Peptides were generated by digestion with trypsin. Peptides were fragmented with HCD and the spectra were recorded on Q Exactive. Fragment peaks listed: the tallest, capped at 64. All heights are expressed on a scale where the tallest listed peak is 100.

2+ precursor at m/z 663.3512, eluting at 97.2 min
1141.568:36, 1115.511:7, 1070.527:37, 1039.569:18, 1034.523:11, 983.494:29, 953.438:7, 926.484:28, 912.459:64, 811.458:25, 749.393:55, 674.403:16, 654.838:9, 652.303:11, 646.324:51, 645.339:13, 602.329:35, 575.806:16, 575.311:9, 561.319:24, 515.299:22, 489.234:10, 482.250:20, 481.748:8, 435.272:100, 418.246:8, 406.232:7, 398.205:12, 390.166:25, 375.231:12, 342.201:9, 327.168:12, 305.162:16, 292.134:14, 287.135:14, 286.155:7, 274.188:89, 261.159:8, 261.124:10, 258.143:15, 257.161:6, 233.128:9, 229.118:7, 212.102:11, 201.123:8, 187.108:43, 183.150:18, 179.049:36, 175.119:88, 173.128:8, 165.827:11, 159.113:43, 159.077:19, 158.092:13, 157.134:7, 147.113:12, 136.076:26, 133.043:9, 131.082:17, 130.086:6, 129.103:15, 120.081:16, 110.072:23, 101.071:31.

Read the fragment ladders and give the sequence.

The precursor is at m/z 663.3512, its charge is 2+, and its neutral mass is 1324.688 Da.

y series, reading in from the C-terminus, initial value water plus a proton (19.018):
y1 175.119: +156.101 = R
y3 375.231: +200.112 = a gap, perhaps L/I + S, or T + V
y4 561.319: +186.088 = W
y5 674.403: +113.084 = L/I
y6 811.458: +137.055 = H
y7 926.484: +115.026 = D
y8 1039.569: +113.085 = L/I
Final y -> MH+: 286.13 = a stretch of undetermined residues

Beginning at a proton (1.007), read the b ions from the N-terminus:
b2 159.077: +158.070 = a gap, perhaps A + S, or G + T
b3 287.135: +128.058 = Q
b(n) 652.303: +365.168 = a stretch of undetermined residues

Partial sequence: {158.070}QLDHLW{200.112}R. L stands for leucine or isoleucine, which have the same mass.

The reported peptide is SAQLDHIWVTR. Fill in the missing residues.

SA accounts for the 158.070 gap (calc. 158.069).
VT accounts for the 200.112 gap (calc. 200.116).
Total: 1324.689 Da calculated, 1324.688 Da from the precursor.

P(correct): 0.98
Interpreted peaks: 175.12 is y1; 375.23 is y3; 561.32 is y4; 674.40 is y5; 811.46 is y6; 406.23 is y6 2+; 926.48 is y7; 1039.57 is y8; 159.08 is b2; 287.14 is b3; 652.30 is b6; 158.09 is y1-NH3; 575.31 is y9-H2O 2+; 575.81 is y9-NH3 2+; 131.08 is a2; 654.84 is precursor-NH3 2+; 101.07 is imm(Q); 110.07 is imm(H)
Probable second peptide in the scan: SVASAYFSPVSGR, charge 2, m/z 664.34; its peaks: 187.11 is b2; 258.14 is b3; 602.33 is y6; 749.39 is y7; 912.46 is y8; 983.49 is y9; 1070.53 is y10; 1141.57 is y11